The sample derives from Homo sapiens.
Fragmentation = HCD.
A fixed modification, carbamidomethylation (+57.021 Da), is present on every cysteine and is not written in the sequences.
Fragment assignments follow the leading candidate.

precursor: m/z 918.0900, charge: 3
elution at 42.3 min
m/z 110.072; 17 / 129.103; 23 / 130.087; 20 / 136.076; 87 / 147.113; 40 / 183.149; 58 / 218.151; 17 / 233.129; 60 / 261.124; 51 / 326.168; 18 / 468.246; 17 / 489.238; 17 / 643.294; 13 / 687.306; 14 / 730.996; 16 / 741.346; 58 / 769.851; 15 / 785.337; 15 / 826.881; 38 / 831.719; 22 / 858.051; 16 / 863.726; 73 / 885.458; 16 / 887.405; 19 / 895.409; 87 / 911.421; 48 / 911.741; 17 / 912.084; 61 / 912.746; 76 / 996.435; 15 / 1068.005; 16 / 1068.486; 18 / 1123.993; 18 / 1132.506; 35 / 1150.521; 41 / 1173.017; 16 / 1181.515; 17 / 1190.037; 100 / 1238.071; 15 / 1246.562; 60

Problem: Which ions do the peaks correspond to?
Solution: immonium H at 110.072; y1-18 at 129.103; y1-17 at 130.087; immonium Y at 136.076; y1 at 147.113; y2 at 218.151; a2 at 233.129; b2 at 261.124; y4 at 468.246; b4 at 489.238; internal PIDETM at 687.306; y13^2 at 741.346; y14^2 at 769.851; y15^2 at 826.881; y16^2 at 895.409; precursor-18^3 at 912.084; y19^2 at 1068.005; y20-17^2 at 1123.993; y20^2 at 1132.506; y10 at 1150.521; y21-17^2 at 1181.515; y21^2 at 1190.037; y22-17^2 at 1238.071; y22^2 at 1246.562

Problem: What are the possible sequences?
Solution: YPIDETMIHNGPPHNSNFGYSYAK
P(correct): 99%
Other contenders: none found

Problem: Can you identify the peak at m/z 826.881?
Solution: The peak at m/z 826.881 comes from y15^2, that is, the last 15 residues (NGPPHNSNFGYSYAK), charge 2+.

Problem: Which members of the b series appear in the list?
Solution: b2 and b4.

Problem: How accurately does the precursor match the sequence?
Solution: The m/z should be 918.0869 in theory, so the error is +3.4 ppm.

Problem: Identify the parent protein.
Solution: GDP-L-fucose synthase (GFUS, Q13630), residues 124 to 147.